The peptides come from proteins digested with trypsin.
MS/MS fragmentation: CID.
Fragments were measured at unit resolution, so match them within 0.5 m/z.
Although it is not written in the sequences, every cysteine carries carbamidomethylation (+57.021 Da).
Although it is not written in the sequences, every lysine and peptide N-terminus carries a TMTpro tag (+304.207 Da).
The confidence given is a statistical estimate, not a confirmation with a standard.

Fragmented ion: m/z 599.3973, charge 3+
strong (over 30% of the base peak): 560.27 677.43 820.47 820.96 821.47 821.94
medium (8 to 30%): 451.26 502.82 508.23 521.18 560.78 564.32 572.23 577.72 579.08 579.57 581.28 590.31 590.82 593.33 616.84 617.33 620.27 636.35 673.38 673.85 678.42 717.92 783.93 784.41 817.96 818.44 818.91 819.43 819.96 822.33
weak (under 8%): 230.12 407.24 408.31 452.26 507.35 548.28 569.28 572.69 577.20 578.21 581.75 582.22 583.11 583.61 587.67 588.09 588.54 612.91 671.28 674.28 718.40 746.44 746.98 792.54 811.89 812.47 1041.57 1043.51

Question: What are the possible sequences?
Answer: GPIKDLIK, probability 99%

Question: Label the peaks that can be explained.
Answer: y(1) at 451.26 | y(2) at 564.32 | y(3) at 677.43 | y(4) at 792.54 | y(5)^2 at 612.91 | y(7)^2 at 717.92 | b(3) at 572.23 | b(4)^2 at 502.82 | b(5)^2 at 560.27 | b(6)^2 at 616.84 | b(7)^2 at 673.38 | precursor-H2O^3 at 593.33 | y(1) M+1 at 452.26 | y(3) M+1 at 678.42